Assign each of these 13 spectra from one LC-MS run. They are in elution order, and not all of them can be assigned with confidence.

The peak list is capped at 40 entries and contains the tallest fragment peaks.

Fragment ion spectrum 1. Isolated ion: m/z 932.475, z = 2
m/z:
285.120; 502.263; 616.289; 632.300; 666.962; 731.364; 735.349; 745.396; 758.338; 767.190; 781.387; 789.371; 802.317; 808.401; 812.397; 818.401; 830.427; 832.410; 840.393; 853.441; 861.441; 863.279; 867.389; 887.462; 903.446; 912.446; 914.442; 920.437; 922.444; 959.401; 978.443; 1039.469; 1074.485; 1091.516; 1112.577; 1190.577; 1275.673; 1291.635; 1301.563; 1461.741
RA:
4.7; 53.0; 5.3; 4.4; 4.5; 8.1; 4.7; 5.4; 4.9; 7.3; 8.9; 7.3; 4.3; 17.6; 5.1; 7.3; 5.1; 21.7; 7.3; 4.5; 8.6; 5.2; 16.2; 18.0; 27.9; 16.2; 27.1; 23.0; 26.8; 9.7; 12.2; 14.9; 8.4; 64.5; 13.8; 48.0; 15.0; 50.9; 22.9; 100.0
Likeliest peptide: GSSAVGLTVC[Carbamidomethyl]VSKDPETR as its M+1 isotope
Reliability: 0.90
PTMs: carbamidomethylation on C10
Theoretical neutral mass: 1861.9204 Da
Explained intensity: 58%
Protein match: DNA helicase (BN1205_070150, A0A125YPL0)
Stretches of unproven order: S2-V5, G6-L7, C10-V11, K13-D14, P15-R18
Fragment assignments: y4 at 502.263, y6 +KD at 745.396, y7 +S at 832.410, y9 +C[Carbamidomethyl]V at 1091.516, y10 +V at 1190.577, y11 +T at 1291.635, y13 +GL at 1461.741, y13²⁺ at 731.364, y17²⁺ at 903.446, y9-NH3 at 1074.485, b4-H2O at 285.120, b10-H2O at 914.442

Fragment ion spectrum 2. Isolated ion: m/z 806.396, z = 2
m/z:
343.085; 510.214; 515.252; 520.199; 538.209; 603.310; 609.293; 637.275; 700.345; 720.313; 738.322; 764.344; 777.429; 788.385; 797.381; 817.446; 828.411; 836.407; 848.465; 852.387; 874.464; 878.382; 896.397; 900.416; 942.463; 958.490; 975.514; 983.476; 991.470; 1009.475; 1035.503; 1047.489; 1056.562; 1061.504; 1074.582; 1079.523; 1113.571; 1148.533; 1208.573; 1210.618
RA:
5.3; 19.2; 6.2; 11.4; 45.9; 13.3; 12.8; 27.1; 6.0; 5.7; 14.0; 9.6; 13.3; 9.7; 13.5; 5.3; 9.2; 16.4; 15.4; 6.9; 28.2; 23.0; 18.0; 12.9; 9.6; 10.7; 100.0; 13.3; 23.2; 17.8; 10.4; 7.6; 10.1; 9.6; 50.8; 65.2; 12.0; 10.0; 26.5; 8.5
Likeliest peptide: C[Pyro-carbamidomethyl]GVTHVTGTLAQQEK
Reliability: 0.70
Fragment assignments: y5 at 603.310, y7 +TL at 817.446, y8 +G at 874.464, y9 +T at 975.514, y10 +V at 1074.582, b5 at 538.209, b6 +V at 637.275, b7 +T at 738.322, b9 +GT at 896.397, b10 +L at 1009.475, b12 +AQ at 1208.573, y4-NH3 at 515.252, y9-NH3 at 958.490, y10-H2O at 1056.562, b5-H2O at 520.199, b7-H2O at 720.313, b9-H2O at 878.382, b10-H2O at 991.470, a5 at 510.214, precursor-H2O²⁺ at 797.381

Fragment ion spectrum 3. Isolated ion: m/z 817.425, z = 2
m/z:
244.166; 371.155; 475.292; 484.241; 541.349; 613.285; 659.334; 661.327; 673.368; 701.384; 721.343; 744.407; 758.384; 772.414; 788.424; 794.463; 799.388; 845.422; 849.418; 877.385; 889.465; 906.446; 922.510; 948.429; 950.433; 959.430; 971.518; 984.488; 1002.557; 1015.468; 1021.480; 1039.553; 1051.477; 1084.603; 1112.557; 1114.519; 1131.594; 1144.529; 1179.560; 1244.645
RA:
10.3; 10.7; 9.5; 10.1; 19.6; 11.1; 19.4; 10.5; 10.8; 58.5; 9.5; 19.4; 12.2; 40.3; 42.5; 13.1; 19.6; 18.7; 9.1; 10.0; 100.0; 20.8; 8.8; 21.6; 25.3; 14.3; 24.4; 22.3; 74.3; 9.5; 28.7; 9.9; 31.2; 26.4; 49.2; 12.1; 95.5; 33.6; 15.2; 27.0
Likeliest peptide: ASETLEITSPEASAVK as its M+1 isotope
Reliability: 0.90
PTMs: none
Theoretical neutral mass: 1631.8254 Da
Explained intensity: 44%
Protein match: Uncharacterized protein (TGRH88_025310, A0A7J6K8H3)
Stretches of unproven order: A1-E3, T4-L5, P10-E11, A12-K16
Fragment assignments: y5 at 475.292, y7 +PE at 701.384, y8 +S at 788.424, y9 +T at 889.465, y10 +I at 1002.557, y11 +E at 1131.594, y13²⁺ +TL at 673.368, b8 at 845.422, b4-H2O at 371.155, b5-H2O at 484.241, b6-H2O at 613.285

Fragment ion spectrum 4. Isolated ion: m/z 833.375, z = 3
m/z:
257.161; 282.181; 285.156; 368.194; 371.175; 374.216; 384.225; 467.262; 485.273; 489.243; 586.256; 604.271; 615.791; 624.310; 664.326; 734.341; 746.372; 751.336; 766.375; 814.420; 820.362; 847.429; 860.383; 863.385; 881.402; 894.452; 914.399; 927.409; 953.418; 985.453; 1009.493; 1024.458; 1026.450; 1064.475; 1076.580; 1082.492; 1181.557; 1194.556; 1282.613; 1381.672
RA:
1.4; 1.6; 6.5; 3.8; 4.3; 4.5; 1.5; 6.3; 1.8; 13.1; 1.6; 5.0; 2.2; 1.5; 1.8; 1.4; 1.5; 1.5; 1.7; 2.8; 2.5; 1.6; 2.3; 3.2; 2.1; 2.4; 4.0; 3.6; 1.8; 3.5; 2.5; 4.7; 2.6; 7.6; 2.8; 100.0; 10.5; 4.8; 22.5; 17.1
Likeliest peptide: C[Carbamidomethyl]PLC[Carbamidomethyl]LVDNYDFRGETNMHQK as its M+1 isotope
Reliability: 0.60
Fragment assignments: y10²⁺ at 624.310, y13²⁺ +NYD at 820.362, y15²⁺ +VD at 927.409, b3 +C[Carbamidomethyl]PL at 371.175, y2-H2O at 257.161, y10-NH3²⁺ at 615.791

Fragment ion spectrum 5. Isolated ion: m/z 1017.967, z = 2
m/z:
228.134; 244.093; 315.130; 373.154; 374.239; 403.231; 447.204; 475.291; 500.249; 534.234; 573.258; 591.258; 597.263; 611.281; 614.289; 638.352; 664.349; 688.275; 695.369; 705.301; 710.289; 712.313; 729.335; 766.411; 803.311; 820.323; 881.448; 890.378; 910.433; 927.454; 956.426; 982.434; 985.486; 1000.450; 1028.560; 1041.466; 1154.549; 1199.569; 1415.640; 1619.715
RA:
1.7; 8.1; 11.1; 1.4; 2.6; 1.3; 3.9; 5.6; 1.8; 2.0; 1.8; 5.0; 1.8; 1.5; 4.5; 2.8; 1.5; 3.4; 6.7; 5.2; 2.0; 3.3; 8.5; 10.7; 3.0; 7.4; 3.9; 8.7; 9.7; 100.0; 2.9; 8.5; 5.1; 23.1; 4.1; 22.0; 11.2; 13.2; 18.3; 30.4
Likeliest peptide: NEAVGFTC[Carbamidomethyl]IC[Carbamidomethyl]DAGYTGLGK as its M+2 isotope
Reliability: 0.99
PTMs: carbamidomethylation on C8 and carbamidomethylation on C10
Theoretical neutral mass: 2031.9030 Da
Explained intensity: 37%
Protein match: Microneme protein MIC12 (BN1205_109190, B9QP44)
Stretches of unproven order: N1-E2, G5-F6, T7-C8, G16-K19
Fragment assignments: y4 at 374.239, y5 +T at 475.291, y6 +Y at 638.352, y7 +G at 695.369, y8 +A at 766.411, y9 +D at 881.448, y10 +C[Carbamidomethyl] at 1041.466, y11 +I at 1154.549, y13 +TC[Carbamidomethyl] at 1415.640, y15 +GF at 1619.715, b2 +NE at 244.093, b3 +A at 315.130, internal AVG at 228.134

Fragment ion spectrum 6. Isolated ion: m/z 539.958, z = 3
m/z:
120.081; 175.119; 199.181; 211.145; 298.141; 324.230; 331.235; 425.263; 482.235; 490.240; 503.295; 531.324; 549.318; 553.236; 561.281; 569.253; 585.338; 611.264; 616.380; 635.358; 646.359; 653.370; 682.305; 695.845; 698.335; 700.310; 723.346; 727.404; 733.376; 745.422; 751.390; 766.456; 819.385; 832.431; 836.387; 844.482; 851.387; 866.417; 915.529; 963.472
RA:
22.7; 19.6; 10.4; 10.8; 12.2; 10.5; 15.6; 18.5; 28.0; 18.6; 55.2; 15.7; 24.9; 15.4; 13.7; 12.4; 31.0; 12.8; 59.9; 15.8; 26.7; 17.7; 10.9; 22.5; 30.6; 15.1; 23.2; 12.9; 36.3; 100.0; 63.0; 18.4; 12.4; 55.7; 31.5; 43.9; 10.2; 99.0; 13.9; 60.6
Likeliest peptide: SHAQEVAQLLDHLR as its M+1 isotope
Reliability: 0.85
PTMs: none
Theoretical neutral mass: 1615.8431 Da
Explained intensity: 12%
Protein match: Eukaryotic translation initiation factor 2A (BN1205_044975, V4ZLR9)
Stretches of unproven order: S1-E5, V6-A7, L10-D11, H12-L13
Fragment assignments: y1 +R at 175.119, y3 +HL at 425.263, y5 +LD at 653.370, y6 +L at 766.456, b5 at 553.236, b7 +VA at 723.346, b8 +Q at 851.387, y5-H2O at 635.358

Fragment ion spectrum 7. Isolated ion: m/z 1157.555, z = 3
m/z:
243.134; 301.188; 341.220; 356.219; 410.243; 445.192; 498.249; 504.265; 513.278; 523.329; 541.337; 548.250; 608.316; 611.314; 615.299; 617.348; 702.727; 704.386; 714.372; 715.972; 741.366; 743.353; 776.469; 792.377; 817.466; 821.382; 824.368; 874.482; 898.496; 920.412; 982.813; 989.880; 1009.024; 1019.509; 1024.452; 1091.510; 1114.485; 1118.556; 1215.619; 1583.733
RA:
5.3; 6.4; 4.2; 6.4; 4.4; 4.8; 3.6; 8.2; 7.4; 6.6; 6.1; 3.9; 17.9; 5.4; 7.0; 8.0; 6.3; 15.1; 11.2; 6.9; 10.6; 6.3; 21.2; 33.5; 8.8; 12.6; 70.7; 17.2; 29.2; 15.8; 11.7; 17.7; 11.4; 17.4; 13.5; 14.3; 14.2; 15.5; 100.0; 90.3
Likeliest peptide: VGALLSEYYNLDEDNAGDSVQPPSGGVAHPSGPR as its M+2 isotope
Reliability: 0.55
Fragment assignments: y5 at 513.278, y12 at 1118.556, y13 +P at 1215.619, y13²⁺ at 608.316, b4 at 341.220, b6 +LS at 541.337, y23-H2O²⁺ at 1114.485, b6-H2O at 523.329

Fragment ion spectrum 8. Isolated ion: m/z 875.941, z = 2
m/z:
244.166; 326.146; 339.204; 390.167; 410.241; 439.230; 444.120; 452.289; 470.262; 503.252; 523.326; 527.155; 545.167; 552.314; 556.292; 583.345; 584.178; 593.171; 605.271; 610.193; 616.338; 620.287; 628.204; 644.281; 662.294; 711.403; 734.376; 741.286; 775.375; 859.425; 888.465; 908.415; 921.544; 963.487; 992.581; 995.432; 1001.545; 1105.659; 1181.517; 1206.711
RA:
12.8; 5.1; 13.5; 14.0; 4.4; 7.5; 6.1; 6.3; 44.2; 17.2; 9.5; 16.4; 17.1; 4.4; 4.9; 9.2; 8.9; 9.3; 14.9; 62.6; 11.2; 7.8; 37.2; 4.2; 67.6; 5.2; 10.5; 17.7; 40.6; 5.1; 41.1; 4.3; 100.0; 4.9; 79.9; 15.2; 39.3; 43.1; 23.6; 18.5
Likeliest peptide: C[Pyro-carbamidomethyl]GENTTLAPLQIPEPK
Reliability: 0.70
Fragment assignments: y2 +PK at 244.166, y4 +PE at 470.262, y5 +I at 583.345, y6 +Q at 711.403, y8 +PL at 921.544, y9 +A at 992.581, y10 +L at 1105.659, y11 +T at 1206.711, b4 at 444.120, b5 +T at 545.167, b5-H2O at 527.155, b6-H2O at 628.204, b7-H2O at 741.286, internal PLQ at 339.204, internal APLQ at 410.241, internal PLQI at 452.289

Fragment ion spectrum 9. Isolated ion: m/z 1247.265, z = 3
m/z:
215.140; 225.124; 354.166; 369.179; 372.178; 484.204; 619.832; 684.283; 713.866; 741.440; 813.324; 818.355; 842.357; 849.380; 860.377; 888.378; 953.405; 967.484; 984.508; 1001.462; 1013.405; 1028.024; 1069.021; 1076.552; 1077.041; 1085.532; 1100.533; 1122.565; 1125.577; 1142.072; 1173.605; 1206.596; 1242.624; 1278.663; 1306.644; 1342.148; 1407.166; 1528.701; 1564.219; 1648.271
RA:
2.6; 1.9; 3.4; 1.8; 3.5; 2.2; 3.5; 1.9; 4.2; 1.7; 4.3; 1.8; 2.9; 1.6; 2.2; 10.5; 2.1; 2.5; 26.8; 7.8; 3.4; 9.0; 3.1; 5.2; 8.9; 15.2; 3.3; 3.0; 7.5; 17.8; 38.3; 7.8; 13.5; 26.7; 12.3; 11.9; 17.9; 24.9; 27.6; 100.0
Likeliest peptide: EIEAPAAEDEAEAEISDASGGVAVTSPAAEEERLPAR as its M+2 isotope
Reliability: 0.90
PTMs: none
Theoretical neutral mass: 3736.7552 Da
Explained intensity: 63%
Protein match: Transmembrane protein (TGRH88_061530, A0A7J6JTS3)
Stretches of unproven order: E1-E3, P5-A6, E8-E10, E12-A13, S16-D17, A18-V24, T25-S26, P27-E31, E32-R37
Fragment assignments: y6 at 741.440, y11²⁺ at 619.832, y13²⁺ +TS at 713.866, y20²⁺ at 984.508, y22²⁺ +SD at 1085.532, y23²⁺ +I at 1142.072, y24²⁺ +E at 1206.596, y26²⁺ +EA at 1306.644, y27²⁺ +A at 1342.148, y30²⁺ +EDE at 1528.701, y31²⁺ +A at 1564.219, y33²⁺ +PA at 1648.271, b3 +EIE at 372.178, y22-H2O²⁺ at 1076.552, y22-NH3²⁺ at 1077.041, b2-H2O at 225.124, b3-H2O at 354.166, a2 at 215.140, internal PAAED at 484.204

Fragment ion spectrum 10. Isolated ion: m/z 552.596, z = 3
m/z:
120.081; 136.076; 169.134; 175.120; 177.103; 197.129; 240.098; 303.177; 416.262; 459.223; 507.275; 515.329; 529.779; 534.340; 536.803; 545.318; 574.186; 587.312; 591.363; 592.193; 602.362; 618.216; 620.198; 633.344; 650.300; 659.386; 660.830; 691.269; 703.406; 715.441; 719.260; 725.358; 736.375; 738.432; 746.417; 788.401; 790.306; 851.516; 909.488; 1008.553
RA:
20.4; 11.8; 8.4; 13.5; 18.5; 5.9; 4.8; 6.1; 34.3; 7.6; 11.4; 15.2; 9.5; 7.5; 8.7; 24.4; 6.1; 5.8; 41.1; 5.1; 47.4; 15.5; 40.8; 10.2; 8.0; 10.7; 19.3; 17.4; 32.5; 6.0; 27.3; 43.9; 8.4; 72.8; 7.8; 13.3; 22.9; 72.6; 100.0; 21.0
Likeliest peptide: GFEFDVAYTSVLQR + an aluminium ion in place of three protons (+23.958 Da) (site open)
Reliability: 0.90
Fragment assignments: y1 +R at 175.120, y2 +Q at 303.177, y3 +L at 416.262, y4 +V at 515.329, y5 +S at 602.362, y6 +T at 703.406, b5 at 620.198, b6 +V at 719.260, b7 +A at 790.306, a2 at 177.103, a6 at 691.269, imm F at 120.081, imm Y at 136.076

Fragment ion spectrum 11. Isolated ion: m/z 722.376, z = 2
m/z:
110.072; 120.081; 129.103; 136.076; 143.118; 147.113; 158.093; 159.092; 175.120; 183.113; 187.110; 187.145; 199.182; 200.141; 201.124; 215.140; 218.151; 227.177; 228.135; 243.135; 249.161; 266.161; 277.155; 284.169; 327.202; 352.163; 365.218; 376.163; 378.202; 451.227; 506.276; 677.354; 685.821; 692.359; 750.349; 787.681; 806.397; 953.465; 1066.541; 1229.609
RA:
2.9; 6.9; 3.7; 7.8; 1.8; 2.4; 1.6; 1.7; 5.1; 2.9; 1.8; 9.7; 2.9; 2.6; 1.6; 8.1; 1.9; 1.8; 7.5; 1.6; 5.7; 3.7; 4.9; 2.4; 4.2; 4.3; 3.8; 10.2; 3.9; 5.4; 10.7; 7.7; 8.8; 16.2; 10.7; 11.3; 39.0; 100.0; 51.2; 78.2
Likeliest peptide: TLYLFNWIW[Dioxidation]R
Reliability: 0.90
PTMs: dioxidation on W9
Theoretical neutral mass: 1442.7347 Da
Explained intensity: 79%
Protein match: ER lumen protein-retaining receptor 1 (KDELR1, P24390)
Stretches of unproven order: T1-L2, I8-W9
Fragment assignments: y1 +R at 175.120, y3 +IW[Dioxidation] at 506.276, y4 +W at 692.359, y5 +N at 806.397, y6 +F at 953.465, y7 +L at 1066.541, y8 +Y at 1229.609, b2 +TL at 215.140, b3 +Y at 378.202, y1-NH3 at 158.093, y2-NH3 at 376.163, a2 at 187.145, internal LY-CO at 249.161, internal LY at 277.155, imm F at 120.081, imm Y at 136.076, imm W at 159.092

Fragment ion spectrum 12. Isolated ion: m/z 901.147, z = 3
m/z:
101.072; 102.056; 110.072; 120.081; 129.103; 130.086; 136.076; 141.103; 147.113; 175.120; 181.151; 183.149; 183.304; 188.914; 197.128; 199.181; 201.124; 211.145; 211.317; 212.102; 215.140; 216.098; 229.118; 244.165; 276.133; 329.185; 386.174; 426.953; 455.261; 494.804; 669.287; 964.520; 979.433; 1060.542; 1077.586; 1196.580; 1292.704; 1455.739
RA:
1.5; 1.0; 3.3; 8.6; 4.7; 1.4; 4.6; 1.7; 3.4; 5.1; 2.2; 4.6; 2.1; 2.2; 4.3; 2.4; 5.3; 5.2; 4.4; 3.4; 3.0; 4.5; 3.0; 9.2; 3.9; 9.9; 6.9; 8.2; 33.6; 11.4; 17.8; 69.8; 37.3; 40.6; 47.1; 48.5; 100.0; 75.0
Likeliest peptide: TM[Oxidation]QHQQLLAEVLSQLSFFKPNPK as its M+1 isotope
Reliability: 0.90
PTMs: oxidation on M2
Theoretical neutral mass: 2699.4105 Da
Explained intensity: 52%
Protein match: Cullin family protein (BN1205_083170, B9QE00)
Stretches of unproven order: T1-E10, V11-L12, S13-L15, S16-K19, P20-N21
Fragment assignments: y1 +K at 147.113, y2 +P at 244.165, y4 +PN at 455.261, y8 at 964.520, y11 +SQL at 1292.704, b10 at 1196.580, y1-H2O at 129.103, y1-NH3 at 130.086, internal LS at 201.124, internal PN at 212.102, internal SQ at 216.098, internal EV at 229.118, internal LSQ at 329.185, imm Q at 101.072, imm E at 102.056, imm H at 110.072, imm F at 120.081

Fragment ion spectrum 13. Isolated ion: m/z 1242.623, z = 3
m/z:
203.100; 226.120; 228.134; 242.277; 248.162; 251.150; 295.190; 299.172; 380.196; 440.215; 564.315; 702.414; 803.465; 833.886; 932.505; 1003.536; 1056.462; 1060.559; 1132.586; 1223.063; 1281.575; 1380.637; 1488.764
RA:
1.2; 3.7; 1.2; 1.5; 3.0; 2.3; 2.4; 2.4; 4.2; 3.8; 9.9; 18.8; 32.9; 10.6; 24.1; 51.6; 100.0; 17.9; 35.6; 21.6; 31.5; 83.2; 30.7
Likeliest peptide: LHEALFDDDPQVTINAIC[Carbamidomethyl]ALNELEAETGGLQVTK as its M+1 isotope
Reliability: 0.85
PTMs: carbamidomethylation on C18
Theoretical neutral mass: 3723.8302 Da
Explained intensity: 89%
Stretches of unproven order: L1-H2, F6-D9, P10-Q11, T13-L20, N21-L23, G28-V32, T33-K34
Fragment assignments: y2 +TK at 248.162, y7 at 702.414, y8 +T at 803.465, y9 +E at 932.505, y10 +A at 1003.536, y11 +E at 1132.586, y14 +NEL at 1488.764, b2 +LH at 251.150, b3 +E at 380.196, b4²⁺ +A at 226.120, b5 +L at 564.315, b9 at 1056.462, b11 +PQ at 1281.575, b12 +V at 1380.637, internal QV at 228.134, internal INA at 299.172, internal DPQV at 440.215

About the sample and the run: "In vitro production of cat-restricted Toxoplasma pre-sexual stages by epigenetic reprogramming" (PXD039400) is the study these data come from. Species in the dataset: Homo sapiens and Toxoplasma gondii RH. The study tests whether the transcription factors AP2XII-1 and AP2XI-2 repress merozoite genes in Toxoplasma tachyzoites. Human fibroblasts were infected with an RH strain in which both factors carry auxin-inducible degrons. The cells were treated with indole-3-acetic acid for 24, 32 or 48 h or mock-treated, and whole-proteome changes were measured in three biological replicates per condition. Enzyme: trypsin. Which instrument? Q Exactive HF.